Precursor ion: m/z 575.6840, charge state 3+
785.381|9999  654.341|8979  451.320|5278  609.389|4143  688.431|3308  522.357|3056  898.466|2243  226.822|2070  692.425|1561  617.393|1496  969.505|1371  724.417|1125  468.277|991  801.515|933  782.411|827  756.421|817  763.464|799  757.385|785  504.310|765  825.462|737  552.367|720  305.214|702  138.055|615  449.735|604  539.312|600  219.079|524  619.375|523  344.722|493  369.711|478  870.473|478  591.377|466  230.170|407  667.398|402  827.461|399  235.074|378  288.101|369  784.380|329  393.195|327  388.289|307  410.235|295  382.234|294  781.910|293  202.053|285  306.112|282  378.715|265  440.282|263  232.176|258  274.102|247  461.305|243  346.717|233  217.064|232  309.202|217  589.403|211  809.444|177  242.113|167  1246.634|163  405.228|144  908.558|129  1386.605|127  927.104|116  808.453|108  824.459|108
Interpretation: [TMTpro]-AAGIAIVTGDTK[TMTpro] 99%
Modifications: a TMTpro tag on the N-terminus and a TMTpro tag on K12; Formula: C64[13C]14H135N15[15N]4O23; Calculated monoisotopic mass: 1724.0329 Da; Precursor mass error: -1.6 ppm; Explained intensity: 24%; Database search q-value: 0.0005; Neutral mass: 1724.030 Da; Stretches of unproven order: A1-G3
Peaks accounted for:
m/z 274.102: int(TGD)
m/z 305.214: intact tag
m/z 451.320: y1
m/z 504.310: b3
m/z 552.367: y2
m/z 589.403: a4
m/z 617.393: b4
m/z 667.398: y3
m/z 688.431: b5
m/z 724.417: y4
m/z 801.515: b6
m/z 825.462: y5
Probably mixed in: [TMTpro]-YADMLAM[Oxidation]SAK[TMTpro], charge 3, m/z 575.65; its peaks: y2 522.357, b2 539.312, y3 609.389, b3 654.341, y4 756.421, b4 785.381, y5 827.461, b5 898.466, b6 969.505

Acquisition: Digest: trypsin. Data were collected on Orbitrap Fusion Lumos.